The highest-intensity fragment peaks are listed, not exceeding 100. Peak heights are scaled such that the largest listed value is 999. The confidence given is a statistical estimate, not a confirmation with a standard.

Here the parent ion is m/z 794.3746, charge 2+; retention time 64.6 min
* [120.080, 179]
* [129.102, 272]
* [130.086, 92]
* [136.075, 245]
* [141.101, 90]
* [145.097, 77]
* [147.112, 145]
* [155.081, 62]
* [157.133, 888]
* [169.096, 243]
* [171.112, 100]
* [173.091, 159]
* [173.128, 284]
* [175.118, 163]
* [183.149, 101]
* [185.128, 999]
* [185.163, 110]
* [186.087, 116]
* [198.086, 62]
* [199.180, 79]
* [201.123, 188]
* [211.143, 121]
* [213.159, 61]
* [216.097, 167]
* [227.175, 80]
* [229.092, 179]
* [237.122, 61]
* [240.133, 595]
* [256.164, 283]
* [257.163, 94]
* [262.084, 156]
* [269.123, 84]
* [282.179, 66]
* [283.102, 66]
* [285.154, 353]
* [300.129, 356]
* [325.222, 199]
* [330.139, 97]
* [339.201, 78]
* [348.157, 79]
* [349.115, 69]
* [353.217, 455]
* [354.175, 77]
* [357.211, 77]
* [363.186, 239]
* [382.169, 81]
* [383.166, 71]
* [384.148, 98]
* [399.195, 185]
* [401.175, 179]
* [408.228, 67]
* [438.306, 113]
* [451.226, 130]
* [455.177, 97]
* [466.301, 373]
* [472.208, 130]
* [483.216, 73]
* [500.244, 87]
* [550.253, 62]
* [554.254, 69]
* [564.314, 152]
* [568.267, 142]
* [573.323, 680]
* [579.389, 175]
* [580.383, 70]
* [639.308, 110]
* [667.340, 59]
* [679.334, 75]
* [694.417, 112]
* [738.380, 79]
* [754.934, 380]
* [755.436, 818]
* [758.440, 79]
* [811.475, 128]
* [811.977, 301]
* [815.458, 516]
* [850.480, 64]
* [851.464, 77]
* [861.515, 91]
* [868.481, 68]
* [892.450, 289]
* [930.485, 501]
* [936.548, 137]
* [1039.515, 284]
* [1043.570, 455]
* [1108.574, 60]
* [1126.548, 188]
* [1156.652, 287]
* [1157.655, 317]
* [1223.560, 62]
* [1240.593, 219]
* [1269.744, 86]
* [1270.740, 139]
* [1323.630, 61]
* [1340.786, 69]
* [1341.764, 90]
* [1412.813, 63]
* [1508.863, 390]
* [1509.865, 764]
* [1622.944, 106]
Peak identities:
y1 +R: 175.118
y3 +FE: 451.226
y4 +L: 564.314
y5 +D: 679.334
y7 +VN: 892.450
y8 +F: 1039.515
y9 +S: 1126.548
y10 +N: 1240.593
b2 +SI: 201.123
b3 +M[+15.9949]: 348.157
y10-NH3: 1223.560
y11-CH4SO: 1323.630
a2: 173.128
immonium F: 120.080
Matches:
#1 SIM[+15.9949]NSFVNDLFER (confidence 0.90)
Molecular formula: C69H106N18O23S
Monoisotopic mass: 1586.7399 Da
Explained intensity: 12%
Backbone bonds with an ion: 9 of 12
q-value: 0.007
Order not shown by the fragments: S1-I2, V7-N8, F11-E12

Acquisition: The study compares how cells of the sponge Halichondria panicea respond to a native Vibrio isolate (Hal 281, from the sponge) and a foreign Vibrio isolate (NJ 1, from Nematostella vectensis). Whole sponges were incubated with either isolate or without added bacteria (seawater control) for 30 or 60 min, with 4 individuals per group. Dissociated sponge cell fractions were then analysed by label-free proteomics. Experimental condition: organism: Halichondria panicea; material: dissociated sponge cells. Enzyme: trypsin. Note that the data were acquired on Q Exactive Plus with HCD fragmentation.